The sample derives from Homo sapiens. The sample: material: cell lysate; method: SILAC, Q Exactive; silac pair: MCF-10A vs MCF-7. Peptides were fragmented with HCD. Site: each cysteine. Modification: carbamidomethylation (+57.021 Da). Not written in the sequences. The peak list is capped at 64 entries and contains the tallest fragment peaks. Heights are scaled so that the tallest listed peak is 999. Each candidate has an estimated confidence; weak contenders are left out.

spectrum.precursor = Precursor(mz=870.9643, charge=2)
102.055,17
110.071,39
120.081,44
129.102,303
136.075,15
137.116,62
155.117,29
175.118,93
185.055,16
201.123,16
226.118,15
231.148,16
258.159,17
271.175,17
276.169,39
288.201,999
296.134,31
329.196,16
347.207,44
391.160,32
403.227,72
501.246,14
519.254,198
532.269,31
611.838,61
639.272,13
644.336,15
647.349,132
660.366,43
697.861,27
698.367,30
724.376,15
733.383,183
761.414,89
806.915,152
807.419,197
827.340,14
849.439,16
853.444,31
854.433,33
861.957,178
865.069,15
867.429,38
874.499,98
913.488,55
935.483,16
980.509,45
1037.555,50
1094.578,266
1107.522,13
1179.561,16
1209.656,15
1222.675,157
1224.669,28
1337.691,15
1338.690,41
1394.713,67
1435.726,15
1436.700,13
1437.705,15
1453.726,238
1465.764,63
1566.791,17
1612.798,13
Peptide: KFAGDKGYLTKEDLR
How sure: 0.99
PTMs: none | Chemical formula: C78H125N21O24 | Calculated mass: 1739.9206 Da | Error: -3.8 ppm | Share of listed intensity explained: 83% | Backbone bonds with an ion: 14 of 14 | Neutral mass: 1739.914 Da | Residues the ladder does not order: none
Ions assigned:
102.055 → imm. E
120.081 → imm. F
136.075 → imm. Y
175.118 → y1
258.159 → b2-H2O
271.175 → y2-NH3
276.169 → b2
288.201 → y2
329.196 → b3-H2O
347.207 → b3
391.160 → internal FAGD
403.227 → y3
501.246 → b5-H2O
519.254 → b5
532.269 → y4
611.838 → y10^2
647.349 → b6
660.366 → y5
697.861 → y12^2
698.367 → y12^2 isotope
724.376 → y13-H2O^2
733.383 → y13^2
761.414 → y6
806.915 → y14^2
807.419 → y14^2 isotope
861.957 → precursor-H2O^2
867.429 → b8
874.499 → y7
980.509 → b9
1037.555 → y8
1094.578 → y9
1209.656 → b11
1222.675 → y10
1337.691 → y11
1338.690 → b12
1394.713 → y12
1435.726 → b13-H2O
1436.700 → b13-NH3
1437.705 → b13-NH3 isotope
1453.726 → b13
1465.764 → y13
1566.791 → b14